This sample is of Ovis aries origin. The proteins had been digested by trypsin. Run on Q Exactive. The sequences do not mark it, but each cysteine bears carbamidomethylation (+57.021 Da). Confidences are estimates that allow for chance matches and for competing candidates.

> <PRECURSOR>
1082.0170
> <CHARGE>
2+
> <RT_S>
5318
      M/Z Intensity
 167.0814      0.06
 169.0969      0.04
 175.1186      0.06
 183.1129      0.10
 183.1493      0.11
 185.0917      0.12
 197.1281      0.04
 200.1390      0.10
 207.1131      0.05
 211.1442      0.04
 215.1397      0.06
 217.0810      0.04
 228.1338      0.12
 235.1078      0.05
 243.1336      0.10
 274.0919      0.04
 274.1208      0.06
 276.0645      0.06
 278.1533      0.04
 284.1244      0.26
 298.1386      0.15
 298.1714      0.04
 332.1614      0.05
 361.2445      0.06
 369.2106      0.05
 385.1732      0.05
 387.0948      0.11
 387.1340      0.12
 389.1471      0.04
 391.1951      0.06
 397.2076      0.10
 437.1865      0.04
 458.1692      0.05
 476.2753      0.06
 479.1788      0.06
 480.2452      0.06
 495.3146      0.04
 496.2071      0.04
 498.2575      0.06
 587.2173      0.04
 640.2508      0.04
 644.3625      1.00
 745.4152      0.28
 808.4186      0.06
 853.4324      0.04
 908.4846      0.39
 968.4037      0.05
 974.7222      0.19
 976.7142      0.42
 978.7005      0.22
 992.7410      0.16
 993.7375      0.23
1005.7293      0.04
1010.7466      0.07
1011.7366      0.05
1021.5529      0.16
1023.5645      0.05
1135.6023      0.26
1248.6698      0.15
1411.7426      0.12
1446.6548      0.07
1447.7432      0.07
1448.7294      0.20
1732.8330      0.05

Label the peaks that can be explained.
207.11 is a2; 235.11 is b2; 284.12 is internal PAD; 361.24 is y3; 385.17 is internal TPAD; 389.15 is internal DCL; 391.20 is internal YLN; 397.21 is internal PADL; 437.19 is internal CLY; 476.28 is y4; 479.18 is b4; 498.26 is internal PADLT; 644.36 is y6; 745.42 is y7; 908.48 is y8; 1021.55 is y9; 1135.60 is y10; 1248.67 is y11; 1411.74 is y12

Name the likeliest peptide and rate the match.
FSEDCLYLNIYTPADLTK
P(correct): 0.99
Alternative assignments: n/a

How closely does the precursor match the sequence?
Taking 1082.0194 as the calculated m/z, the error equals -2.2 ppm.

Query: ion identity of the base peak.
m/z 644.3625 is assigned as y6, that is, the last 6 residues (PADLTK), charge 1+.